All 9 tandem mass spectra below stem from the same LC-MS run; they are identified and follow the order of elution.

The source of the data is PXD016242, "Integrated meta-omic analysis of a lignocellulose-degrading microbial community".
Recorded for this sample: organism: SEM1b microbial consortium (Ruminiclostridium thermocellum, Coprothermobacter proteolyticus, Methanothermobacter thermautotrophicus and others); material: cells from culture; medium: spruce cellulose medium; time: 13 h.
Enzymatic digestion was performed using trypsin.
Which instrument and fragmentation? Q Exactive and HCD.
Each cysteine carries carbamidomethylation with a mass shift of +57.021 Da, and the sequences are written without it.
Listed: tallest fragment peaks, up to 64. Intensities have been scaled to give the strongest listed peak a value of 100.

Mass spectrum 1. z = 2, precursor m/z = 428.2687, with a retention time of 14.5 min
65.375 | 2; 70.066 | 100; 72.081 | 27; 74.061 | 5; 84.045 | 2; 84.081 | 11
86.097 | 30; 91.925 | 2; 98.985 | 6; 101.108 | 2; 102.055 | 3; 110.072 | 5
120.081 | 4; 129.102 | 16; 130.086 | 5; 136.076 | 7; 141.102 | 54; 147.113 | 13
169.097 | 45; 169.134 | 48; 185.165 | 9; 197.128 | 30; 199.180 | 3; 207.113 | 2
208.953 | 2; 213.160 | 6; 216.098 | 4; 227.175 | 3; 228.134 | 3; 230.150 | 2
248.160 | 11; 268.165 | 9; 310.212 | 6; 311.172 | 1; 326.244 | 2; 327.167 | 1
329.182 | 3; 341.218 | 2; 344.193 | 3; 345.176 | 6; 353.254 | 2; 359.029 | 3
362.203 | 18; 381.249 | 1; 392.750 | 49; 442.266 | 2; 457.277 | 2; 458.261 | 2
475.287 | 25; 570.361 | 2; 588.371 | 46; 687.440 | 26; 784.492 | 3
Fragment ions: 147.113 y1 +K | 248.160 y2 +T | 362.203 y3 +N | 475.287 y4 +I | 588.371 y5 +I | 687.440 y6 +V | 784.492 y7 +P | 392.750 y7^2+ | 169.097 b2 +AP | 268.165 b3 +V | 381.249 b4 +I | 129.102 y1-H2O | 130.086 y1-NH3 | 230.150 y2-H2O | 344.193 y3-H2O | 345.176 y3-NH3 | 457.277 y4-H2O | 458.261 y4-NH3 | 570.361 y5-H2O | 141.102 a2 | 353.254 a4 | 169.134 int(PV-CO) | 185.165 int(VI-CO) | 197.128 int(PV) | 199.180 int(II-CO) | 213.160 int(VI) | 216.098 int(NT) | 227.175 int(II) | 228.134 int(IN) | 310.212 int(PVI) | 311.172 int(INT-H2O) | 326.244 int(VII) | 329.182 int(INT) | 341.218 int(IIN) | 442.266 int(IINT) | 70.066 imm(P) | 72.081 imm(V) | 74.061 imm(T) | 84.081 imm(K-NH3) | 86.097 imm(L/I) | 101.108 imm(K)
Candidate sequences:
- APVIINTK	near certain
Precursor mass error: +0.3 ppm

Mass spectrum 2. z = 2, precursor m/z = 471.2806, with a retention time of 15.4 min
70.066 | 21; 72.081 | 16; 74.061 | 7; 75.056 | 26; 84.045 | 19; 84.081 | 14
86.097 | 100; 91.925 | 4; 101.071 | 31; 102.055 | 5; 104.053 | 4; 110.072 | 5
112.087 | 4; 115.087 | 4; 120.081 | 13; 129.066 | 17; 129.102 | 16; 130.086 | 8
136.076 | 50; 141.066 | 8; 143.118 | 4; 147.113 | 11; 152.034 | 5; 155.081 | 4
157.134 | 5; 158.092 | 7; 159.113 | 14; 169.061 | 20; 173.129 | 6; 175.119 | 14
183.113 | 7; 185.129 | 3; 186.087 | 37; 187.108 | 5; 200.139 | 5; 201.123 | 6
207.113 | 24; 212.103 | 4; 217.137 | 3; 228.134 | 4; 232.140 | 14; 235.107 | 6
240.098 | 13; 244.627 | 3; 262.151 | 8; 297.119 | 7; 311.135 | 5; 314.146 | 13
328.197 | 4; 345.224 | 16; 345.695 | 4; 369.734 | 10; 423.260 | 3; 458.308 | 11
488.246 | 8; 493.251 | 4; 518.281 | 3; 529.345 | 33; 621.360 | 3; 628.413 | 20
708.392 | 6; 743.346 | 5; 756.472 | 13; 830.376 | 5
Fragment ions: 175.119 y1 +R | 232.140 y2 +G | 345.224 y3 +I | 458.308 y4 +I | 529.345 y5 +A | 628.413 y6 +V | 756.472 y7 +Q | 186.087 b2 +GQ | 314.146 b3 +Q | 328.197 y3-NH3 | 169.061 b2-NH3 | 297.119 b3-NH3 | 158.092 a2 | 157.134 int(AI-CO) | 185.129 int(AI) | 200.139 int(QV-CO) | 228.134 int(QV) | 72.081 imm(V) | 84.045 imm(Q-NH3) | 86.097 imm(L/I) | 101.071 imm(Q) | 112.087 imm(R-NH3)
Candidate sequences:
- GQQVAIIGR	near certain
Precursor mass error: +1.3 ppm

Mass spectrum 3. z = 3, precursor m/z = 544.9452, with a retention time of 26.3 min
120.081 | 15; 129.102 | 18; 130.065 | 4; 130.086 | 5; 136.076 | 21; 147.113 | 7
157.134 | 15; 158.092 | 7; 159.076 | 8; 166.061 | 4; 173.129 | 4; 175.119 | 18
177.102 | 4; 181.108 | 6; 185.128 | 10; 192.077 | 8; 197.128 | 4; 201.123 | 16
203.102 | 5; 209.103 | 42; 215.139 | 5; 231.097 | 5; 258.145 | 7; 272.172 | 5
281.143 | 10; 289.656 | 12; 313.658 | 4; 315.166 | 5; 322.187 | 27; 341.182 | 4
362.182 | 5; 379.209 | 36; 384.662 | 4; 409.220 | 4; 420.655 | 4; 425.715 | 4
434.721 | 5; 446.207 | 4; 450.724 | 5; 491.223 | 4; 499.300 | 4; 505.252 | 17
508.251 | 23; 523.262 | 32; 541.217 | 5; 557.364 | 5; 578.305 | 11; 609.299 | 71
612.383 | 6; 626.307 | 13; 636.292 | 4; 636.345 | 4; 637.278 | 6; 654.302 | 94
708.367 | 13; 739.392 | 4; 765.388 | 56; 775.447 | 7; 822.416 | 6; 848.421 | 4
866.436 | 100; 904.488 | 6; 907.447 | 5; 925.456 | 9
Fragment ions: 175.119 y1 +R | 379.209 y3 +GF | 508.251 y4 +E | 609.299 y5 +T | 708.367 y6 +V | 765.388 y7 +G | 866.436 y8 +T | 209.103 b2 +AH | 322.187 b3 +I | 409.220 b4 +S | 523.262 b5 +N | 654.302 b6 +M | 434.721 b8^2+ +IT | 925.456 b9 +G | 158.092 y1-NH3 | 362.182 y3-NH3 | 491.223 y4-NH3 | 848.421 y8-H2O | 505.252 b5-H2O | 636.292 b6-H2O | 637.278 b6-NH3 | 425.715 b8-H2O^2+ | 907.447 b9-H2O | 181.108 a2 | 626.307 a6 | 159.076 int(TG) | 173.129 int(IS-CO) | 197.128 int(IT-H2O) | 201.123 int(IS) | 203.102 int(TE-CO) | 215.139 int(IT) | 231.097 int(TE) | 258.145 int(TGV) | 315.166 int(ISN) | 446.207 int(ISNM) | 120.081 imm(F)
Candidate sequences:
- AHISNMITGVTEGFR	near certain
Precursor mass error: +2.9 ppm

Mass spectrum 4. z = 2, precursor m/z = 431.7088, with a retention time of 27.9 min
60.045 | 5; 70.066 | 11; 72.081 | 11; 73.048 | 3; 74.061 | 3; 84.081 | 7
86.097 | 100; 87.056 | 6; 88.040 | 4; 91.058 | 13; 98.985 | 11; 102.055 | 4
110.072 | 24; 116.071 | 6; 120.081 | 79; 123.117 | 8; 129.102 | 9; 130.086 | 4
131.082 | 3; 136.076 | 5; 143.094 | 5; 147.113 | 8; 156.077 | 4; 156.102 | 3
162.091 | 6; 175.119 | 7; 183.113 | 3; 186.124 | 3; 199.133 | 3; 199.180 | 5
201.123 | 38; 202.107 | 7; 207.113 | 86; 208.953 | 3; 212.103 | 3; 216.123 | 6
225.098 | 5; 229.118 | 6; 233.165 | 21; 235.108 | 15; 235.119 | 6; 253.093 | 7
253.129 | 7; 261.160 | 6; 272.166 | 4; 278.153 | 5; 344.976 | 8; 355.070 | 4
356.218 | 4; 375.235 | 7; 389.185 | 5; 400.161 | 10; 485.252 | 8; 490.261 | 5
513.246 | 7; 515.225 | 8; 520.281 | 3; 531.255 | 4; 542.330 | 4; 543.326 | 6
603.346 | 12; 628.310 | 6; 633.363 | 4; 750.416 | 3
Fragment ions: 116.071 y1 +P | 253.129 y2 +H | 515.225 y4 +FD | 628.310 y5 +L | 235.108 b2 +SF | 235.119 y2-H2O | 60.045 a1 | 207.113 a2 | 225.098 int(DH-CO) | 233.165 int(FL-CO) | 253.093 int(DH) | 261.160 int(FL) | 400.161 int(FDH) | 513.246 int(LFDH) | 70.066 imm(P) | 86.097 imm(L/I) | 88.040 imm(D) | 110.072 imm(H) | 120.081 imm(F)
Candidate sequences:
- SFLFDHP	very likely
Precursor mass error: +1.1 ppm

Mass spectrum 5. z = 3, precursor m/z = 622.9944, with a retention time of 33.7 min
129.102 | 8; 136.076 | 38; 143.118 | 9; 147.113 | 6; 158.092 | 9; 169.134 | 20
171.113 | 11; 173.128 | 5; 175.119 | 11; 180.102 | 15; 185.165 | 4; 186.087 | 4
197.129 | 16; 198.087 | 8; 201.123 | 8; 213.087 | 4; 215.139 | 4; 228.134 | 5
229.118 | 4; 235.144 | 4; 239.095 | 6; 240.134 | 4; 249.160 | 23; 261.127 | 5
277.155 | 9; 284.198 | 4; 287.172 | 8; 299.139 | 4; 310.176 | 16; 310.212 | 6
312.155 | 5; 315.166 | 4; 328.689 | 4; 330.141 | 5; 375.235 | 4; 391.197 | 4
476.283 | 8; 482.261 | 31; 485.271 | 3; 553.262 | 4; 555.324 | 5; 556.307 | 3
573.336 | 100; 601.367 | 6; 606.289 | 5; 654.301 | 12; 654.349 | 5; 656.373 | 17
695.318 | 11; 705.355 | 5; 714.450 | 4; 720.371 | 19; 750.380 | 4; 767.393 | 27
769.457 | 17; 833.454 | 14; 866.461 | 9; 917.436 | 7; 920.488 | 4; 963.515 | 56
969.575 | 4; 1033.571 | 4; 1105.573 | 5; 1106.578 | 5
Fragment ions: 175.119 y1 +R | 375.235 y3 +SL | 476.283 y4 +T | 573.336 y5 +P | 287.172 y5^2+ | 720.371 y6 +M[Oxidation] | 833.454 y7 +L | 1033.571 y9 +TV | 277.155 b2 +YL | 391.197 b3 +N | 606.289 b5 +SQ | 705.355 b6 +V | 158.092 y1-NH3 | 555.324 y5-H2O | 556.307 y5-NH3 | 656.373 y6-CH4SO | 769.457 y7-CH4SO | 969.575 y9-CH4SO | 917.436 b8-H2O | 249.160 a2 | 315.166 int(LNS) | 330.141 int(NSQ) | 136.076 imm(Y)
Candidate sequences:
- YLNSQVETVLM[Oxidation]PTSLR	near certain
Precursor mass error: +3.0 ppm
Probable co-eluting peptide: GLIPVITQDYK, 2+, precursor 623.86. Ions: 147.113 y1 | 171.113 b2 | 284.198 b3 | 310.176 y2 | 553.262 y4 | 767.393 y6 | 866.461 y7 | 963.515 y8

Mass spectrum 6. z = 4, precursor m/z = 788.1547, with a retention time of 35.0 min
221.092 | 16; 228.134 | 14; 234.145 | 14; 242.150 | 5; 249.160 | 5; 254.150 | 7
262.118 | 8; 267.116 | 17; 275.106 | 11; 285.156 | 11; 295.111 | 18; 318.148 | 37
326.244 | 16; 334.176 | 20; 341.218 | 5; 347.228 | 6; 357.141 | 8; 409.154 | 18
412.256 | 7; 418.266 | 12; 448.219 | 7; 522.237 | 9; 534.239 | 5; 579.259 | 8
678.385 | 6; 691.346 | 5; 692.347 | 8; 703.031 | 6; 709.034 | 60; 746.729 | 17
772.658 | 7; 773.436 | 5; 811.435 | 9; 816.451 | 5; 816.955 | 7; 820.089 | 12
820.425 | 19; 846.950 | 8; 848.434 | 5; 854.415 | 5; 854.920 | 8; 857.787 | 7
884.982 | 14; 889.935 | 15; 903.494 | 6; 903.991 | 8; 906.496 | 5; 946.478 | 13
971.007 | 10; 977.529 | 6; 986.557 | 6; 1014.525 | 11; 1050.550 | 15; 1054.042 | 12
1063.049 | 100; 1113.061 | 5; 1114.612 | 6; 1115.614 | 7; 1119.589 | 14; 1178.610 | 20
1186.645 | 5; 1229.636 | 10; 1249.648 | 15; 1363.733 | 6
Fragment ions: 234.145 y2 +SK | 347.228 y3 +L | 418.266 y4 +A | 816.451 y15^2+ | 884.982 y16^2+ +H | 971.007 y18^2+ +GD | 1014.525 y19^2+ +S | 1063.049 y20^2+ +P | 709.034 y20^3+ | 1119.589 y21^2+ +L | 746.729 y21^3+ | 1229.636 y23^2+ +GY | 820.089 y23^3+ | 857.787 y24^3+ +L | 318.148 b3 +AVM[Oxidation] | 579.259 b5 +FN | 692.347 b6 +L | 1054.042 y20-H2O^2+ | 254.150 b3-CH4SO | 848.434 b8-CH4SO | 221.092 int(GY) | 228.134 int(NL) | 242.150 int(IQ) | 262.118 int(FN) | 267.116 int(M[Oxidation]F-CO) | 285.156 int(NLG) | 295.111 int(M[Oxidation]F) | 334.176 int(LGY) | 357.141 int(PSGD) | 409.154 int(M[Oxidation]FN) | 448.219 int(NLGY) | 522.237 int(M[Oxidation]FNL) | 816.955 y15^2+ 13C | 820.425 y23^3+ 13C
Candidate sequences:
- AVM[Oxidation]FNLGYLPSGDHSISTRPETTIQALSK	very likely
Precursor mass error: +1.1 ppm

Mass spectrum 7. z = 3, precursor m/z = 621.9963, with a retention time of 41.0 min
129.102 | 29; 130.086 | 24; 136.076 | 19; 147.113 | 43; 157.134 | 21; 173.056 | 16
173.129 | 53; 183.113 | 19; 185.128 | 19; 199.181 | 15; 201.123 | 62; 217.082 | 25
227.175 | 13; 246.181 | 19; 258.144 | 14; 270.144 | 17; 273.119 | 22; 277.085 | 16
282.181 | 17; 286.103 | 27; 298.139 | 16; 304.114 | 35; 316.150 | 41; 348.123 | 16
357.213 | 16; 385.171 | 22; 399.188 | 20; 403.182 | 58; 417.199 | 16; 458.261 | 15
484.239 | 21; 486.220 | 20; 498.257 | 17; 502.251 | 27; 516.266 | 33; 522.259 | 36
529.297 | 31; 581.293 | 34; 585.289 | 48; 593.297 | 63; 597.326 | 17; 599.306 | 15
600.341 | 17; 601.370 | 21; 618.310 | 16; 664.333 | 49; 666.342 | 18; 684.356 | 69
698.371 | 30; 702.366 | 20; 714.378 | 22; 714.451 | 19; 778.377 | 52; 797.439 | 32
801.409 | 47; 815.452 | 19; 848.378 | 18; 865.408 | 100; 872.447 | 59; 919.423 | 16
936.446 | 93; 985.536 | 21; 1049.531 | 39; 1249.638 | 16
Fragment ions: 147.113 y1 +K | 246.181 y2 +V | 522.259 y4 +M[Oxidation]E | 593.297 y5 +A | 664.333 y6 +A | 778.377 y7 +N | 865.408 y8 +S | 936.446 y9 +A | 1049.531 y10 +I | 1249.638 y12 +SI | 201.123 b2 +IS | 417.199 b4 +SE | 516.266 b5 +V | 702.366 b7 +VS | 815.452 b8 +I | 129.102 y1-H2O | 130.086 y1-NH3 | 357.213 y3-H2O | 458.261 y4-CH4SO | 529.297 y5-CH4SO | 714.378 y7-CH4SO | 801.409 y8-CH4SO | 848.378 y8-NH3 | 872.447 y9-CH4SO | 919.423 y9-NH3 | 985.536 y10-CH4SO | 666.342 y13-NH3^2+ | 183.113 b2-H2O | 270.144 b3-H2O | 399.188 b4-H2O | 498.257 b5-H2O | 597.326 b6-H2O | 684.356 b7-H2O | 797.439 b8-H2O | 173.129 a2 | 157.134 int(IA-CO) | 185.128 int(IA) | 199.181 int(II-CO) | 217.082 int(SE) | 227.175 int(II) | 273.119 int(ASN) | 277.085 int(M[Oxidation]E) | 286.103 int(SSE-H2O) | 298.139 int(SEV-H2O) | 304.114 int(SSE) | 316.150 int(SEV) | 348.123 int(AM[Oxidation]E) | 403.182 int(SSEV)
Candidate sequences:
- ISSEVVSIIASNAAM[Oxidation]EVK	near certain
Precursor mass error: +0.6 ppm

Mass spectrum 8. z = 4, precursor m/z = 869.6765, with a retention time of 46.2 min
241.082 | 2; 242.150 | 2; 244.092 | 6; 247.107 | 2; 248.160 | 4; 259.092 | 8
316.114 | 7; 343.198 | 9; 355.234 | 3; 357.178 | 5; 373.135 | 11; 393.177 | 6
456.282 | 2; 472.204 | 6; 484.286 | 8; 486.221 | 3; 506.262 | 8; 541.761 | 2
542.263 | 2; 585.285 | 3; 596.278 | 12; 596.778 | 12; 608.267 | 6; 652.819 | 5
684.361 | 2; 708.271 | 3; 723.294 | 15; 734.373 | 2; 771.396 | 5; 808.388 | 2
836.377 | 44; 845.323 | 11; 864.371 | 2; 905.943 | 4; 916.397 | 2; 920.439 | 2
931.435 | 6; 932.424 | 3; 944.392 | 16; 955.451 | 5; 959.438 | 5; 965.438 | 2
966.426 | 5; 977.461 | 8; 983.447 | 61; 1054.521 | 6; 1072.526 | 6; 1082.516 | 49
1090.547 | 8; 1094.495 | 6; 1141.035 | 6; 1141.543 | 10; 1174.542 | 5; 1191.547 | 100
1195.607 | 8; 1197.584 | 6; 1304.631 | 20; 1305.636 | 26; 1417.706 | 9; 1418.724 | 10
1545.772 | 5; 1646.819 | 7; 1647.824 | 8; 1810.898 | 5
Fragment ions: 248.160 y2 +TK | 484.286 y4 +HV | 684.361 y6 +EA | 771.396 y7 +S | 931.435 y8 +C | 1094.495 y9 +Y | 1191.547 y10 +P | 596.278 y10^2+ | 1304.631 y11 +L | 652.819 y11^2+ | 1417.706 y12 +L | 1545.772 y13 +Q | 1646.819 y14 +T | 1141.035 y20^2+ | 1197.584 y21^2+ +I | 608.267 b5 | 723.294 b6 +D | 836.377 b7 +I | 983.447 b8 +F | 1082.516 b9 +V | 541.761 b9^2+ | 1195.607 b10 +I | 965.438 b8-H2O | 966.426 b8-NH3 | 808.388 a7 | 955.451 a8 | 1054.521 a9 | 241.082 int(EE-H2O) | 242.150 int(QL) | 244.092 int(GGE) | 259.092 int(EE) | 316.114 int(GEE) | 343.198 int(TQL) | 355.234 int(QLL) | 357.178 int(IGGE) | 373.135 int(GGEE) | 393.177 int(YTQ) | 456.282 int(TQLL) | 506.262 int(YTQL) | 542.263 b9^2+ 13C | 596.778 y10^2+ 13C | 1141.543 y20^2+ 13C | 1305.636 y11 13C | 1647.824 y14 13C
Candidate sequences:
- KYNSDDIFVIGGEEVYTQLLPYCSEAHVTK	near certain
Precursor mass error: +3.3 ppm

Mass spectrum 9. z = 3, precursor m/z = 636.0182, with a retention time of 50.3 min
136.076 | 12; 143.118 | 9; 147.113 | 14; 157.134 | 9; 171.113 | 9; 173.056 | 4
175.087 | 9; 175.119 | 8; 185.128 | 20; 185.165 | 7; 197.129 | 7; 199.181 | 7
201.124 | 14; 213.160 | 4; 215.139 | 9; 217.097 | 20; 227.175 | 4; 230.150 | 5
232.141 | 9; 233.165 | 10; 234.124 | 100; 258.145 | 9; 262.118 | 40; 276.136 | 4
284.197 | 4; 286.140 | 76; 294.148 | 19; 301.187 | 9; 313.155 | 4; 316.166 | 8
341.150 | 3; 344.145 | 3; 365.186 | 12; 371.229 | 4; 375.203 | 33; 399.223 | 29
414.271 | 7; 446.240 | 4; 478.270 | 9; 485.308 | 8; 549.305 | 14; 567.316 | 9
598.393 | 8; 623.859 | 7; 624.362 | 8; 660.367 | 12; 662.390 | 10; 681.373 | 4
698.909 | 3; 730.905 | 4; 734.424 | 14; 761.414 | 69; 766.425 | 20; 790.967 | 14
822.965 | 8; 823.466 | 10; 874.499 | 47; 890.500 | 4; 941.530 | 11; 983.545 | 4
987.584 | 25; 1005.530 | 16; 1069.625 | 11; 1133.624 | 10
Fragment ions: 147.113 y1 +K | 294.148 y2 +M[Oxidation] | 365.186 y3 +A | 478.270 y4 +L | 549.305 y5 +A | 662.390 y6 +L | 890.500 y8 +EV | 1005.530 y9 +D | 1133.624 y10 +K | 567.316 y10^2+ | 623.859 y11^2+ +I | 681.373 y12^2+ +D | 730.905 y13^2+ +V | 766.425 y14^2+ +A | 822.965 y15^2+ +I | 262.118 b2 +NF | 375.203 b3 +I | 446.240 b4 +A | 230.150 y2-CH4SO | 276.136 y2-H2O | 301.187 y3-CH4SO | 414.271 y4-CH4SO | 485.308 y5-CH4SO | 598.393 y6-CH4SO | 941.530 y9-CH4SO | 1069.625 y10-CH4SO | 698.909 y13-CH4SO^2+ | 734.424 y14-CH4SO^2+ | 790.967 y15-CH4SO^2+ | 234.124 a2 | 284.197 int(IAV) | 286.140 int(AVD) | 344.145 int(DEV) | 399.223 int(IAVD) | 624.362 y11^2+ 13C | 823.466 y15^2+ 13C
Candidate sequences:
- NFIAVDIKDEVLALAM[Oxidation]K	near certain
Precursor mass error: +2.4 ppm